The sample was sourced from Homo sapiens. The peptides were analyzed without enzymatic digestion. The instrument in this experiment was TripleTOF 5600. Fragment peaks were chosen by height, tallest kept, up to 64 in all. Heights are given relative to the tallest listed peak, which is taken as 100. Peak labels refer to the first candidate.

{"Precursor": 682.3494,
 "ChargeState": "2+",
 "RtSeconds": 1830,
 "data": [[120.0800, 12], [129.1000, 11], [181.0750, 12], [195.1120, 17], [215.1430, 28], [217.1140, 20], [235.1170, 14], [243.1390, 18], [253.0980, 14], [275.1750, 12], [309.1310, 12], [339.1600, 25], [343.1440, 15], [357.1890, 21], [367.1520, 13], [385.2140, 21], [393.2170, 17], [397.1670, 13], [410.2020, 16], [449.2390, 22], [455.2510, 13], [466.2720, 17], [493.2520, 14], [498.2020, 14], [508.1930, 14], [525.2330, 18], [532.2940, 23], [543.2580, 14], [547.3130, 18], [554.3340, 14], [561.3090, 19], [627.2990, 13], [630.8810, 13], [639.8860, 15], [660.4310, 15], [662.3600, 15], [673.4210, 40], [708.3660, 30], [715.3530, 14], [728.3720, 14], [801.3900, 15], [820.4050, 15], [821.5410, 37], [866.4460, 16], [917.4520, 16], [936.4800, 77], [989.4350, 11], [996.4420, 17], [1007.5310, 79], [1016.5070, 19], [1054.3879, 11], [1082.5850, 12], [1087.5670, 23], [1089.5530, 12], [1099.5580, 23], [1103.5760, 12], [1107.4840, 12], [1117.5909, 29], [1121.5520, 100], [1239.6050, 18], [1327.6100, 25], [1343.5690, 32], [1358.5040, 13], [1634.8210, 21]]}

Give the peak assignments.
120.0800 -> imm(F), 215.1430 -> a(2), 243.1390 -> b(2), 339.1600 -> b(3)-H2O, 357.1890 -> b(3), 410.2020 -> b(4)-H2O, 525.2330 -> b(5)-H2O, 532.2940 -> internal-DLFR, 543.2580 -> b(5), 561.3090 -> y(5), 708.3660 -> y(6), 936.4800 -> y(8), 1007.5310 -> y(9), 1016.5070 -> b(9), 1099.5580 -> b(10)-H2O, 1103.5760 -> y(10)-H2O, 1117.5909 -> b(10), 1121.5520 -> y(10)

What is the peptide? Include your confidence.
ELNADLFRGTLD
Confidence: 99%

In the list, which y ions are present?
y5, y6, y8, y9 and y10.